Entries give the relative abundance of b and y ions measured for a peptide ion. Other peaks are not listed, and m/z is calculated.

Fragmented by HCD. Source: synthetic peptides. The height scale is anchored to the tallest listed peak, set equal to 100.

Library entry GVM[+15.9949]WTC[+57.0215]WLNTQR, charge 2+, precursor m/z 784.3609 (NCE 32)
- (1078.5099,100) = y8
- (977.4622,98) = y7
- (1264.5891,85) = y9
- (304.1326,82) = b3
- (518.2681,55) = y4
- (817.4315,52) = y6
- (631.3522,38) = y5
- (157.0972,35) = b2
- (303.1775,32) = y2
- (175.1190,26) = y1
- (404.2252,17) = y3
- (591.2595,5) = b5
- (490.2119,3) = b4
- (1411.6245,3) = y10

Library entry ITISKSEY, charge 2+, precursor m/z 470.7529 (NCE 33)
- (613.2828,100) = y5
- (726.3668,68) = y6
- (215.1390,60) = b2
- (827.4146,49) = y7
- (526.2507,43) = y4
- (182.0812,22) = y1
- (398.1558,7) = y3
- (363.6871,3) = y6²⁺
- (759.4247,2) = b7
- (311.1237,1) = y2
- (630.3821,1) = b6

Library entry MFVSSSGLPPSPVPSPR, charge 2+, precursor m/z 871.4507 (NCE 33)
- (933.5153,100) = y9
- (279.1162,15) = b2
- (467.2613,12) = y9²⁺
- (456.2565,11) = y4
- (1364.7168,10) = y14
- (1103.6207,8) = y11
- (1190.6528,7) = y12
- (652.3777,6) = y6
- (836.4625,6) = y8
- (1277.6848,6) = y13
- (378.1846,4) = b3
- (1046.5994,3) = y10
- (1463.7853,3) = y15
- (175.1190,2) = y1
- (272.1717,2) = y2
- (465.2166,2) = b4
- (739.4097,2) = y7
- (809.3862,2) = b8
- (696.3021,1) = b7

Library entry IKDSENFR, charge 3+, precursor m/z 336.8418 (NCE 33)
- (175.1190,100) = y1
- (322.1874,50) = y2
- (767.3318,31) = y6
- (436.2303,30) = y3
- (652.3049,23) = y5
- (444.2453,4) = b4
- (448.2170,4) = y7²⁺
- (565.2729,4) = y4
- (357.2133,3) = b3